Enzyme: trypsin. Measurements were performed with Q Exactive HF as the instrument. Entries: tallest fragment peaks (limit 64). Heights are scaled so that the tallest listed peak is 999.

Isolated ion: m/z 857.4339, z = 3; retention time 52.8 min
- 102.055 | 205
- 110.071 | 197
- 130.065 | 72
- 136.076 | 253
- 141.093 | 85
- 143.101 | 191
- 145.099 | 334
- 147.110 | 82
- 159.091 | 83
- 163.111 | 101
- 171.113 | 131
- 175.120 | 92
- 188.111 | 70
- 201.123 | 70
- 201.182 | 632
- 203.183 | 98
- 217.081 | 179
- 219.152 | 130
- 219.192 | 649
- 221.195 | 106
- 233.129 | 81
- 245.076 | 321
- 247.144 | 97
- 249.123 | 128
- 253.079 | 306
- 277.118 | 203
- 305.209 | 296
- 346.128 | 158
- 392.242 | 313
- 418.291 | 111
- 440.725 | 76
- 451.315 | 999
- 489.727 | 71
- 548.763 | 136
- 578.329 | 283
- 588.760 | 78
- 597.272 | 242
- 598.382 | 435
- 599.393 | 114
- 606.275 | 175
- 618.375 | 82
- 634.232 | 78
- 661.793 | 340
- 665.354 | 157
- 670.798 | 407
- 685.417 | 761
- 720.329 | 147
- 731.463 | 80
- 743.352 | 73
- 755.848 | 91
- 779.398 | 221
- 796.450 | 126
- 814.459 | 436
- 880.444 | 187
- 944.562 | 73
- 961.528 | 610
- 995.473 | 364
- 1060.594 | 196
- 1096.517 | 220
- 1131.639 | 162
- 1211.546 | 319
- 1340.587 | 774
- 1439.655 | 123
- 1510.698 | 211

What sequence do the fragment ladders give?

The precursor sits at m/z 857.4339 with charge 3+, so the neutral mass is 2569.280 Da.

For the y series, read from the C-terminus and start from water plus a proton (19.018):
y1 451.315: +432.297 = K(+304.21)
y2 598.382: +147.067 = F
y3 685.417: +87.035 = S
y4 814.459: +129.042 = E
y5 961.528: +147.069 = F
y6 1060.594: +99.066 = V
y7 1131.639: +71.045 = A
Spacing between the final y ion and MH+: 1438.65 = an unresolved gap

b ladder (N-terminus first), start = proton (1.007):
b1 392.242: +391.235 = S with the terminal +304.21
b3 665.354: +273.112 = possibly C(+57.02) + L/I, or S + W (order not shown)
b4 779.398: +114.044 = N
b5 880.444: +101.046 = T
b6 995.473: +115.029 = D
b7 1096.517: +101.044 = T
b8 1211.546: +115.029 = D
b9 1340.587: +129.041 = E
b10 1439.655: +99.068 = V
b11 1510.698: +71.043 = A

So far the sequence reads (itraq8)-S[gap 273.112]NTDTDEVAVFESFK(itraq8), with masses in place of the unread parts.

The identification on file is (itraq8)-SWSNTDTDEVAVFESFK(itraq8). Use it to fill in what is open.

WS accounts for the 273.112 gap (calc. 273.111).
Calculated mass 2569.280 Da; observed 2569.280 Da.

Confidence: high
Peak identities: 102.055 immonium E, 159.091 immonium W, 171.113 internal VA, 217.081 internal TD, 245.076 internal DE, 247.144 internal VF, 249.123 internal FE-CO, 277.118 internal FE, 305.209 cleaved tag, 392.242 b1, 451.315 y1, 598.382 y2, 665.354 b3, 685.417 y3, 779.398 b4, 796.450 y4-H2O, 814.459 y4, 880.444 b5, 961.528 y5, 995.473 b6, 1060.594 y6, 1096.517 b7, 1131.639 y7, 1211.546 b8, 1340.587 b9, 1439.655 b10, 1510.698 b11